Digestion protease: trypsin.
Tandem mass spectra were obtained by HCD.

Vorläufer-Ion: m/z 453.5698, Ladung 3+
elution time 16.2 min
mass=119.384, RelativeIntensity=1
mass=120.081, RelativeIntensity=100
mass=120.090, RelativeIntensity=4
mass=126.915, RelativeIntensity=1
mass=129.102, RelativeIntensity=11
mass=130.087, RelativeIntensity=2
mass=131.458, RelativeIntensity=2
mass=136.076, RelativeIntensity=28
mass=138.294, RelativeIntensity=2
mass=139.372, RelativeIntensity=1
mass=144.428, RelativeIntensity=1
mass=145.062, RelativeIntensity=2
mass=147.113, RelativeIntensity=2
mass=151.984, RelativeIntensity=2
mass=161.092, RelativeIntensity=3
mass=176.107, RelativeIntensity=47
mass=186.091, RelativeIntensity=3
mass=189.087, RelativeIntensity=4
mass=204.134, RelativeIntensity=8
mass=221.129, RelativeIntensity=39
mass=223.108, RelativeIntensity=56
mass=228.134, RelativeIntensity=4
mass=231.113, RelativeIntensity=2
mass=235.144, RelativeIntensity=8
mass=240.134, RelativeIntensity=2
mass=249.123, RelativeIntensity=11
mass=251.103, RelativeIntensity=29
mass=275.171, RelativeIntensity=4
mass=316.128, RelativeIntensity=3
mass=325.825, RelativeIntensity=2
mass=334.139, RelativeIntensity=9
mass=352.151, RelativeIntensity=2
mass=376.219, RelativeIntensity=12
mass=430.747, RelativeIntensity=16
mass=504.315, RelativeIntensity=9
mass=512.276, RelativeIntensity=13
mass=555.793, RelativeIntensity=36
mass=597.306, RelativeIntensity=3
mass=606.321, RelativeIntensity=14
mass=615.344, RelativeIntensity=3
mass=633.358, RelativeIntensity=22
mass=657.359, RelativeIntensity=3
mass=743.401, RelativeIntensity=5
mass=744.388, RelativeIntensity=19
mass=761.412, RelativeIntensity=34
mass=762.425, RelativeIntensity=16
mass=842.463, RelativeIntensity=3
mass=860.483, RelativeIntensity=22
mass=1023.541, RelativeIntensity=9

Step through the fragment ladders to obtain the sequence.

Since the precursor at m/z 453.5698 has charge 3+, its neutral mass is 1357.688 Da.

Starting from water plus a proton (19.018), the y series reads from the C-terminus:
y1 147.113: +128.095 = K
y2 204.134: +57.021 = G
y3 275.171: +71.037 = A
y4 376.219: +101.048 = T
y5 504.315: +128.096 = K
y6 633.358: +129.043 = E
y7 761.412: +128.054 = Q
y8 860.483: +99.071 = V
y9 1023.541: +163.058 = Y
From the final y ion to the whole peptide (MH+): 335.15 = unidentified residues

That gives <gap 335.15>YVQEKTAGK; these steps do not settle the rest.

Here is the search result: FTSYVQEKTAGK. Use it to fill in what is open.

The gap of 335.15 is FTS, calculated 335.148.
Peptide mass: 1357.688 Da (calculated).

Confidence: 99%
Peak identities: 120.081: immonium F | 129.102: y1-H2O | 130.087: y1-NH3 | 136.076: immonium Y | 147.113: y1 | 161.092: TS-CO internal | 189.087: TS internal | 204.134: y2 | 221.129: a2 | 223.108: SY-CO internal | 228.134: VQ internal | 231.113: b2-H2O | 249.123: b2 | 251.103: SY internal | 275.171: y3 | 334.139: TSY-H2O internal | 352.151: TSY internal | 376.219: y4 | 430.747: y8++ | 504.315: y5 | 512.276: y9++ | 555.793: y10++ | 597.306: y11-H2O++ | 606.321: y11++ | 615.344: y6-H2O | 633.358: y6 | 743.401: y7-H2O | 744.388: y7-NH3 | 761.412: y7 | 860.483: y8 | 1023.541: y9